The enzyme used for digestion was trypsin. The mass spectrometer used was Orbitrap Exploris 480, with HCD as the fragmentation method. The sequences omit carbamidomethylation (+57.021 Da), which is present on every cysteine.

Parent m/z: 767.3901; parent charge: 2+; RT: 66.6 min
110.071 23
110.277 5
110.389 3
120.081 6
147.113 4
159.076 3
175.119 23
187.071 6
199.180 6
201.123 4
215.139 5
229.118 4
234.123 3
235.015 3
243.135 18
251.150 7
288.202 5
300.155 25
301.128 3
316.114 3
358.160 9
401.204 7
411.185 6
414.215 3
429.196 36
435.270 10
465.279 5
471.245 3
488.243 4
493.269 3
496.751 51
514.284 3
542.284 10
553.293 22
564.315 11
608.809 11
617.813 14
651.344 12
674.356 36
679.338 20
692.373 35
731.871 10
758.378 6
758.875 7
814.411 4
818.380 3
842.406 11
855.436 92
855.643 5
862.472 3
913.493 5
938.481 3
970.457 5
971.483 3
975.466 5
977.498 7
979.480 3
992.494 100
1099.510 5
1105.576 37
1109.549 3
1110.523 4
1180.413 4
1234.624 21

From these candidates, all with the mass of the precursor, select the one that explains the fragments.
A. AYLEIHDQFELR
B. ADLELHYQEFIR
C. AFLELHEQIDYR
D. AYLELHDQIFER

B, i.e. ADLELHYQEFIR.

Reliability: almost certain, 99%
Ion assignments:
110.071	imm(H)
120.081	imm(F)
159.076	a2
175.119	y1
187.071	b2
201.123	internal DL-CO
215.139	internal LE-CO
229.118	internal DL
243.135	internal LE
251.150	internal LH
288.202	y2
300.155	b3
301.128	internal HY
358.160	internal DLE
401.204	a4
411.185	b4-H2O
414.215	internal LHY
429.196	b4
435.270	y3
471.245	internal DLEL
488.243	y7-NH3(2+)
496.751	y7(2+)
514.284	a5
542.284	b5
553.293	y8(2+)
564.315	y4
608.809	y9-H2O(2+)
617.813	y9(2+)
651.344	a6
674.356	y10(2+)
679.338	b6
692.373	y5
731.871	y11(2+)
758.378	parent-H2O(2+)
758.875	parent-NH3(2+)
814.411	a7
842.406	b7
855.436	y6
970.457	b8
975.466	y7-NH3
992.494	y7
1099.510	b9
1105.576	y8
1234.624	y9